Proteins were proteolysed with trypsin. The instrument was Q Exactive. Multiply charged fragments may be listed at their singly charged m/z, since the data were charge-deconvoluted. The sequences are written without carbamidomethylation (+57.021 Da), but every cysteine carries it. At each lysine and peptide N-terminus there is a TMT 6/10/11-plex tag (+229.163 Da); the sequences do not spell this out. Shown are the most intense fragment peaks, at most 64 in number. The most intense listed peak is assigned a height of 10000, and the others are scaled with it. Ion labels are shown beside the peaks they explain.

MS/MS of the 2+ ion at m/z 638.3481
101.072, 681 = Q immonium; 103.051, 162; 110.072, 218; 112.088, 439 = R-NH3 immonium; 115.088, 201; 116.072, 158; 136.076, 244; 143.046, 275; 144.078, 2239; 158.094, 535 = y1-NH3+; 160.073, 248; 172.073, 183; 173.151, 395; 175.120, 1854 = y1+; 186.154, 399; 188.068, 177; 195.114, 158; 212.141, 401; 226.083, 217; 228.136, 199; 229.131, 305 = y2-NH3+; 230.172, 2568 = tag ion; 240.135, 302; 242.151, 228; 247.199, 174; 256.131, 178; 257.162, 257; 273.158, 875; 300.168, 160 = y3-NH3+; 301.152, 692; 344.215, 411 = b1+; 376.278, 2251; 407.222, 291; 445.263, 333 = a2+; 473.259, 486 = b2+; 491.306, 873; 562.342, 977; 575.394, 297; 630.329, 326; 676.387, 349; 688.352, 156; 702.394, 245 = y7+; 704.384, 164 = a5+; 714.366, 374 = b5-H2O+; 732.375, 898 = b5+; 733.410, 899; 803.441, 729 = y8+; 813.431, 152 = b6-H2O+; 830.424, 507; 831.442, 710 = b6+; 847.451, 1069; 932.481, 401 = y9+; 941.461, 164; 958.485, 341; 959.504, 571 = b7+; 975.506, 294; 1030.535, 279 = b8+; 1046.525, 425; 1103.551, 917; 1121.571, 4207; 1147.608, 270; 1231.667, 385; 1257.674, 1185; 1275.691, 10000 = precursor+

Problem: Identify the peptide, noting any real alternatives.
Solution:
* NETGTVQAAR | 99%

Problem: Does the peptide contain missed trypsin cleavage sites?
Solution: None.

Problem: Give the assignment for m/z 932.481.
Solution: You are looking at y9+ at m/z 932.481, which corresponds to the last 9 residues (ETGTVQAAR), charge 1+.

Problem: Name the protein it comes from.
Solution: Putative oxidoreductase (H16_B1767, Q0K0C5), residues 59 to 68.

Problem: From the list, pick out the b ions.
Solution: b1, b2, b5, b6, b7 and b8.